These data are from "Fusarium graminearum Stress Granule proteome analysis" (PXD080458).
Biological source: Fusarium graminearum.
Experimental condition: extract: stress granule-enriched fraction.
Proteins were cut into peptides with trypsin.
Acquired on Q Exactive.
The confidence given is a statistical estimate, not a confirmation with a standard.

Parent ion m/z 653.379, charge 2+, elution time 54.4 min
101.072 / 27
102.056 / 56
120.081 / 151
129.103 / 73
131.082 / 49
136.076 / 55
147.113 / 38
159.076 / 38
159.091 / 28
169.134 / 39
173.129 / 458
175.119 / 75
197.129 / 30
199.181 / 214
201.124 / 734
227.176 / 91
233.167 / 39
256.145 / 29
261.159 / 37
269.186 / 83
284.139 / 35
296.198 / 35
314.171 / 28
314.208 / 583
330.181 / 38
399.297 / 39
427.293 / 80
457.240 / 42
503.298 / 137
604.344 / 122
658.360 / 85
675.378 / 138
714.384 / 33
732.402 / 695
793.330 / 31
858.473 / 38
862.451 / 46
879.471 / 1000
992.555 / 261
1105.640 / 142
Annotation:
y1 +R	175.119
y5	503.298
y6 +T	604.344
y7 +A	675.378
y8 +G	732.402
y9 +F	879.471
y10 +I	992.555
y11 +L	1105.640
b2 +SI	201.124
b3 +L	314.208
b4 +I	427.293
y7-NH3	658.360
y8-H2O	714.384
y9-NH3	862.451
b3-H2O	296.198
a2	173.129
a4	399.297
TG-CO internal	131.082
TG internal	159.076
IL-CO internal	199.181
IL internal	227.176
IF-CO internal	233.167
IF internal	261.159
immonium F	120.081
Candidate: SILIFGATGTIGR
Match probability: 0.99
Modified residues: none | Calculated monoisotopic mass: 1304.7452 Da | Share of listed intensity explained: 89% | Backbone bonds with an ion: 8 of 12 | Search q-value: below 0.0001 | Taxon: Gibberella zeae | Precursor neutral mass: 1304.743 Da | Order taken from the database: S1-I2, G9-G12